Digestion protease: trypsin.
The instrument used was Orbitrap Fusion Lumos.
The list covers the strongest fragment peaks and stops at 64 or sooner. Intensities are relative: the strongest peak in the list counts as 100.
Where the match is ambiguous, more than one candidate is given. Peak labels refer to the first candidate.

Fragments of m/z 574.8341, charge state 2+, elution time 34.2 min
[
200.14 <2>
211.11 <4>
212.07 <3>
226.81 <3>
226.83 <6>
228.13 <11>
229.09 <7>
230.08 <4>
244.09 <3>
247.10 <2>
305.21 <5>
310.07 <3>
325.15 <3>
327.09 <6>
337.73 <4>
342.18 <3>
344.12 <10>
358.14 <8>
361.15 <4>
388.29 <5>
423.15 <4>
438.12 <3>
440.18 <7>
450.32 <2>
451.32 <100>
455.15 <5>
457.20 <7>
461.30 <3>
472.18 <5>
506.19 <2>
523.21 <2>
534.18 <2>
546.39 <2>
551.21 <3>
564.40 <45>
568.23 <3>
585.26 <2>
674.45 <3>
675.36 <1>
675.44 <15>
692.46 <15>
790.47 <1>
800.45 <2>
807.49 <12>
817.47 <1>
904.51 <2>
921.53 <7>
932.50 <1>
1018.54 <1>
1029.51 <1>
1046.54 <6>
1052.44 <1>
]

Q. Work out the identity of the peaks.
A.
a2	200.14
b2-NH3	211.11
b2	228.13
int NN	229.09
int ND	230.08
int DQ	244.09
intact tag	305.21
b3-NH3	325.15
b3	342.18
int NND	344.12
int NDQ	358.14
b4-NH3	440.18
y1	451.32
b4	457.20
int NNDQ	472.18
y2-H2O	546.39
y2	564.40
b5-NH3	568.23
b5	585.26
y3-H2O	674.45
y3-NH3	675.44
y3	692.46
y4-NH3	790.47
y4	807.49
y5-NH3	904.51
y5	921.53
y6-NH3	1018.54

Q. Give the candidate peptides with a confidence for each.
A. INNDQIK(tmtpro)
Reliability: very strong

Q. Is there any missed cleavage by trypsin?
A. No, none.

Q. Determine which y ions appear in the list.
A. y1, y2, y3, y4 and y5.